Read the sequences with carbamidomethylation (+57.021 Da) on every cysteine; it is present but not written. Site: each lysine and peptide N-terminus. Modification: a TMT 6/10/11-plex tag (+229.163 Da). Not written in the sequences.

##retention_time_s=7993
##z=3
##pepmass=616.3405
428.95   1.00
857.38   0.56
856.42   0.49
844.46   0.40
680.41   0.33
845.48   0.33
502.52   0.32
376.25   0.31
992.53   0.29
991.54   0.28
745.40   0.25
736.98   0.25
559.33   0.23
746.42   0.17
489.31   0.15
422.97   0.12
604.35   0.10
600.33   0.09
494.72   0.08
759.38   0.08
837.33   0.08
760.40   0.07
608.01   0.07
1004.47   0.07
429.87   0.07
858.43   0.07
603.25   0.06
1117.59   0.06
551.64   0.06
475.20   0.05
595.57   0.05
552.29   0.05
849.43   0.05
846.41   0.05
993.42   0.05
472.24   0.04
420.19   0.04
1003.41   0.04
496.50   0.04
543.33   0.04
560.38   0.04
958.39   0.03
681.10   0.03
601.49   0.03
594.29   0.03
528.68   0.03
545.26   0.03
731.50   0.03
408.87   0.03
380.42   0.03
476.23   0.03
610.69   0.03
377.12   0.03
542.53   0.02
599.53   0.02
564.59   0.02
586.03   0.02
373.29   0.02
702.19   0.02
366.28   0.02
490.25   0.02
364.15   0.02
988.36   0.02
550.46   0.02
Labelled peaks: 422.97 b6^2, 428.95 y7^2, 475.20 y3, 502.52 y8^2, 543.33 b3, 600.33 y10-18^2, 603.25 y4, 745.40 b5, 759.38 y6, 844.46 b6, 856.42 y7, 991.54 b7, 1003.41 y8
First choice: SLLSDVFPGVQYHR - almost certain, 99%
PTMs: only the fixed ones
Elemental formula: C82[13C]4H132N21[15N]O23
Calculated mass: 1845.9940 Da
Mass error: +3.1 ppm
Backbone bonds with an ion: 7 of 13
Protein: Cytoplasmic dynein 1 heavy chain 1 (DYNC1H1, Q14204)
Observed mass: 1846.000 Da
Specificity: one end was not made by the enzyme

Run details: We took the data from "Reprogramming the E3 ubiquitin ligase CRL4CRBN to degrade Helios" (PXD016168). Sample origin: Homo sapiens. Experimental condition: run type: fraction series; strain: Jurkat; material: cells; health: T-cell acute lymphoblastic leukemia cell line; time: 4 hours; tmt channels: vehicle (DMSO) x3, ALV1 1 µM, ALV2 1 µM; fraction: 3. The proteins were cleaved with trypsin. Setup: Orbitrap Fusion Lumos, CID. Expect fragment mass errors of up to 0.5 m/z.